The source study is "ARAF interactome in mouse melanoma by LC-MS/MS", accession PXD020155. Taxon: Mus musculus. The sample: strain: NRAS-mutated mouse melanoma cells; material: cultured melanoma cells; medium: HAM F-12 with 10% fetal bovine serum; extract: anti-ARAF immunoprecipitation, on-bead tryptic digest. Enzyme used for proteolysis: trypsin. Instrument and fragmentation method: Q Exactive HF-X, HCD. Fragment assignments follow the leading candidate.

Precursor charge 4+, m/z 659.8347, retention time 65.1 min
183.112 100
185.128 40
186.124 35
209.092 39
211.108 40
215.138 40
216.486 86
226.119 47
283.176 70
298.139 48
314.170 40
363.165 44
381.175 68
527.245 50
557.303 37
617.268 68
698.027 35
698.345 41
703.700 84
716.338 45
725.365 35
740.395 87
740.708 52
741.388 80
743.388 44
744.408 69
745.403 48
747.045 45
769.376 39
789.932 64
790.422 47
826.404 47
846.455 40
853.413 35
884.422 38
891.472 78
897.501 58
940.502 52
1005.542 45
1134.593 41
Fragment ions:
617.268 → y5
716.338 → y6
740.395 → y12^2
789.932 → y13^2
940.502 → y16^2
703.700 → y18^3
211.108 → b2
298.139 → b3
381.175 → b4-H2O
183.112 → a2
First choice: (-17.03)-QVSTENDSTLVHRFPLLVGHM(+15.99)EK [90%]
Formula: C115H182N32O37S
Share of listed intensity explained: 31%
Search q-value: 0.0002
Organism: Mus musculus
Neutral mass: 2635.310 Da
Residues whose order the peaks leave open: Q1-V2, T4-E5, N6-D7, S8-L10, H12-L17, G19-K23